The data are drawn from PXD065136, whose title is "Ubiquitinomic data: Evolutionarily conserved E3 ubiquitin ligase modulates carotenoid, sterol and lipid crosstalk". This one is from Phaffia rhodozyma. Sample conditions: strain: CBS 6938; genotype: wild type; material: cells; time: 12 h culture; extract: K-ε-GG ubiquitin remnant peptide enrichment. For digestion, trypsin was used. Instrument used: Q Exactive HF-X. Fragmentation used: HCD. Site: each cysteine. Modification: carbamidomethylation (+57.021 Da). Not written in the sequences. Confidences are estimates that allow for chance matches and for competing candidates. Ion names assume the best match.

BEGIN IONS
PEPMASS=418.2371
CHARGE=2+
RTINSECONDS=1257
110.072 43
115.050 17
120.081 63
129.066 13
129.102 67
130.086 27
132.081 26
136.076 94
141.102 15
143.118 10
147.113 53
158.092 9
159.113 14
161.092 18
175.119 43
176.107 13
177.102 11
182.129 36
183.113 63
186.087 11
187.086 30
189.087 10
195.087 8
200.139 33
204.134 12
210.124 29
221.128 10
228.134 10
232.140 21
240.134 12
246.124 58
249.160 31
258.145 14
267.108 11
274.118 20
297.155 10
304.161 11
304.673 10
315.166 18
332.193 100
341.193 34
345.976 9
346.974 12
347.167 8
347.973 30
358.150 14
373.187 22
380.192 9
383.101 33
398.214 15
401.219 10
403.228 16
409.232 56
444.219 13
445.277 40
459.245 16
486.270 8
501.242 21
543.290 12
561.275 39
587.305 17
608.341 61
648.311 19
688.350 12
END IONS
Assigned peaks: 129.102 is y1-H2O | 130.086 is y1-NH3 | 136.076 is immonium Y | 147.113 is y1 | 200.139 is a2 | 210.124 is b2-H2O | 228.134 is b2 | 258.145 is y2-NH3 | 304.673 is y5²⁺ | 315.166 is y3-NH3 | 332.193 is y3 | 373.187 is b3-H2O | 409.232 is p-H2O²⁺ | 445.277 is y4 | 486.270 is b4-H2O | 543.290 is b5-H2O | 608.341 is y5
Rank 1: QVYIGQK [probable, 95%]
Modifications: none
Calculated mass: 834.4600 Da
Mass error: -0.4 ppm
Backbone bonds with an ion: 4 of 6
Taxon: Phaffia rhodozyma
Measured neutral mass: 834.460 Da
Residues the ladder does not order: Q1-V2, G5-Q6